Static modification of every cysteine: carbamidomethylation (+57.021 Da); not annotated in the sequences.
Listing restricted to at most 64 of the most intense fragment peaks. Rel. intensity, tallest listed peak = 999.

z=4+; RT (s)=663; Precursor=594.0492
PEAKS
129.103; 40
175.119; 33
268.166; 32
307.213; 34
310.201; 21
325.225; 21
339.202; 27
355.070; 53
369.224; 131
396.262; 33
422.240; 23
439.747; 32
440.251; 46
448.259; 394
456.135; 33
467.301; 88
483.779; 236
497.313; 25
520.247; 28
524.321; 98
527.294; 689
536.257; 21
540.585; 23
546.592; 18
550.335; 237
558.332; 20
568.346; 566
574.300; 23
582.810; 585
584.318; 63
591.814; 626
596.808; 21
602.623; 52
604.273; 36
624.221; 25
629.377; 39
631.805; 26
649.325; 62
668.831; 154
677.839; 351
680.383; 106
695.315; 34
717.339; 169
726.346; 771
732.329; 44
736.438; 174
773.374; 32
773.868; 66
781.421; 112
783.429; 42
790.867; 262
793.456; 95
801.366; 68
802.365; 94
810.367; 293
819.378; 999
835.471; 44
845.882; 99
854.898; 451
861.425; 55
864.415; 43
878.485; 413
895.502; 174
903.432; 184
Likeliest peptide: KPVAATPAGEN[Ammonia-loss]GDESAPTTARPPR
How sure: 0.75
Neutral mass: 2372.168 Da
Annotated peaks:
175.119  y1
268.166  int. PVA
307.213  b3-H2O
325.225  b3
339.202  int. PVAA
369.224  y3
396.262  b4
439.747  y8-NH3²⁺
440.251  int. PVAAT
448.259  y8²⁺
467.301  b5
483.779  y9²⁺
527.294  y10²⁺
546.592  y16³⁺
550.335  b6-H2O
568.346  b6
582.810  y11-H2O²⁺
591.814  y11²⁺
602.623  y18³⁺
649.325  y12²⁺
668.831  y13-H2O²⁺
677.839  y13²⁺
680.383  y6-NH3
695.315  b15-H2O²⁺
717.339  y14-H2O²⁺
726.346  y14²⁺
736.438  b8
781.421  y7-NH3
790.867  y15²⁺
793.456  b9
810.367  y16-H2O²⁺
819.378  y16²⁺
845.882  y17-H2O²⁺
854.898  y17²⁺
878.485  y8-NH3
895.502  y8
903.432  y18²⁺

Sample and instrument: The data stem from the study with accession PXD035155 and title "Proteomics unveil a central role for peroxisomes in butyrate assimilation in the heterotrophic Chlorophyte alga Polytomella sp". This sample is of Polytomella sp. SAG 198.80 origin. Sample details: strain: SAG 198.80; material: cells; medium: HAP medium with acetate (1 gC/L); time: exponential growth phase. Protease for the digest: trypsin. The mass spectrometer used for acquisition was Q Exactive HF.